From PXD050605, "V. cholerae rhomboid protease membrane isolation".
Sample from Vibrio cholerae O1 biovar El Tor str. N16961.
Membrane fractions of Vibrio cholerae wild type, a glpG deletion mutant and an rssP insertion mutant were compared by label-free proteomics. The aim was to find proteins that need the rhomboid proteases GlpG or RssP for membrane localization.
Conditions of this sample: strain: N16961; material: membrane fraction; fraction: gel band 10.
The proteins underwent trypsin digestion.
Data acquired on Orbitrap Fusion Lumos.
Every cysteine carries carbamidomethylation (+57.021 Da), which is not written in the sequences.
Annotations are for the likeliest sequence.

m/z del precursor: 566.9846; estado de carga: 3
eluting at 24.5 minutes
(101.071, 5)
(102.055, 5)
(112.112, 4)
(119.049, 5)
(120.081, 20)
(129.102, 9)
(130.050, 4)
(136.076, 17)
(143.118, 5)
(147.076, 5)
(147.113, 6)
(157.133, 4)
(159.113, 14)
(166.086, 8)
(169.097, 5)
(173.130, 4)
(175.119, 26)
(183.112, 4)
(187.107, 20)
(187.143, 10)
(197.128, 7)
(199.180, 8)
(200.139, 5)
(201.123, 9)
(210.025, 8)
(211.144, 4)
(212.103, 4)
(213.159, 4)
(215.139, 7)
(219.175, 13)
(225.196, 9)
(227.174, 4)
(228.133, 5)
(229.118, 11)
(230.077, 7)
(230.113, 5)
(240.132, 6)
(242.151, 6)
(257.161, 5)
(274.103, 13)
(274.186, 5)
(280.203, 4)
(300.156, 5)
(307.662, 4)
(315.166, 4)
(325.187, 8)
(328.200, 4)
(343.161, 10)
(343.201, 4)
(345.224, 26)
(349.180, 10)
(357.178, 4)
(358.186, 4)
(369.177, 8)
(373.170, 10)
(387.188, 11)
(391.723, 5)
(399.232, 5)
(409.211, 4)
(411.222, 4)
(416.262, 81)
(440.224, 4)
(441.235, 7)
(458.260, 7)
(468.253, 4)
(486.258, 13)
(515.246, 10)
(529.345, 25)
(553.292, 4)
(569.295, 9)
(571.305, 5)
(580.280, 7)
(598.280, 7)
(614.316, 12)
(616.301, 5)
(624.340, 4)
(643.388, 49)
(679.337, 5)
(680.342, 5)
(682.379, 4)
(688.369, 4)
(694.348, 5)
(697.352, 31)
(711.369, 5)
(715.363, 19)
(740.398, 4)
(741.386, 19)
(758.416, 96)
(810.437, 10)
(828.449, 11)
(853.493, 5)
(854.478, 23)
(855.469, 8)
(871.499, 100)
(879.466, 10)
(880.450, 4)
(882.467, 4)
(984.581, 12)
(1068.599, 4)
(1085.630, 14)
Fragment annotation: [(175.119, "y1 +R"), (274.186, "y2 +V"), (345.224, "y3 +A"), (416.262, "y4 +A"), (529.345, "y5 +L"), (643.388, "y6 +N"), (758.416, "y7 +D"), (871.499, "y8 +I"), (984.581, "y9 +I"), (1085.630, "y10 +T"), (187.107, "b2 +VS"), (373.170, "b4 +AD"), (486.258, "b5 +L"), (614.316, "b6 +Q"), (715.363, "b7 +T"), (828.449, "b8 +I"), (257.161, "y2-NH3"), (328.200, "y3-NH3"), (399.232, "y4-NH3"), (740.398, "y7-H2O"), (741.386, "y7-NH3"), (853.493, "y8-H2O"), (854.478, "y8-NH3"), (1068.599, "y10-NH3"), (169.097, "b2-H2O"), (240.132, "b3-H2O"), (697.352, "b7-H2O"), (810.437, "b8-H2O"), (159.113, "a2"), (458.260, "a5"), (187.143, "internal TI-CO"), (197.128, "internal TI-H2O"), (199.180, "internal II-CO"), (200.139, "internal NL-CO"), (201.123, "internal DL-CO"), (212.103, "internal QT-H2O"), (215.139, "internal TI"), (227.174, "internal II"), (228.133, "internal NL"), (229.118, "internal DL"), (230.077, "internal DN"), (230.113, "internal QT"), (242.151, "internal LQ"), (274.103, "internal SAD"), (300.156, "internal ADL"), (343.161, "internal IDN"), (357.178, "internal DLQ"), (387.188, "internal SADL"), (101.071, "imm. Q")]
Top hit: VSADLQTIIDNLAAVR
P(correct): 99%
Next best: none in contention
Molecular formula: C73H127N21O25
Monoisotopic mass: 1697.9312 Da
Cleavages seen: 13 of 15
Source protein: tRNA modification GTPase MnmE (mnmE, Q9KVY5)
Organism: Vibrio cholerae
Stretches of unproven order: V1-S2, A3-D4